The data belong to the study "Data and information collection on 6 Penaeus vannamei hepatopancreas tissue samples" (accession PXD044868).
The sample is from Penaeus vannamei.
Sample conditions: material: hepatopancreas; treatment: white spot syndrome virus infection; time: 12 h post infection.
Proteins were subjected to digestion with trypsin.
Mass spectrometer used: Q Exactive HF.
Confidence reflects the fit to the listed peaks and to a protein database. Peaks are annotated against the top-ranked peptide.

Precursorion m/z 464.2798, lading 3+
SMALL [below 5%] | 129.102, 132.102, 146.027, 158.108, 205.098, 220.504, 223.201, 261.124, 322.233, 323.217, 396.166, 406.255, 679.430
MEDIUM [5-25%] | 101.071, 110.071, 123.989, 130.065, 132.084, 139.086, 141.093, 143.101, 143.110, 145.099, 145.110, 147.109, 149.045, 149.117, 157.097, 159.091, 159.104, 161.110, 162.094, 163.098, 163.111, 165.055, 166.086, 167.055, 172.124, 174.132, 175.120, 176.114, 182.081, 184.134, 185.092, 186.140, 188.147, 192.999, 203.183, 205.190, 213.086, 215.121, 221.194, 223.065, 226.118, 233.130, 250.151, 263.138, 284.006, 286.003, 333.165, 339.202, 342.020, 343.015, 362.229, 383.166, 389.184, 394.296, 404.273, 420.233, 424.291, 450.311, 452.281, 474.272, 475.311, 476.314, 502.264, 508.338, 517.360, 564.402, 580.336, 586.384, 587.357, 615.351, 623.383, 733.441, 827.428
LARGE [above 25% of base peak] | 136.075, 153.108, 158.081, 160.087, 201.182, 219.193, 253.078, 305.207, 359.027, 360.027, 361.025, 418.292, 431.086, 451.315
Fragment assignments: y1 451.315, y2 564.402, y3 679.430, b2 261.124, b3 389.184, b4 502.264, b5 615.351, b7 827.428, a2 233.130, a4 474.272, a5 587.357, imm. Q 101.071, imm. Y 136.075
Assignment: YPQLLPDIK(itraq8)
Assignment confidence: secure, 99%
Calculated mass: 1389.8175 Da
Error: +0.1 ppm
Explained intensity: 18%
Bonds covered: 7 of 8
Precursor neutral mass: 1389.818 Da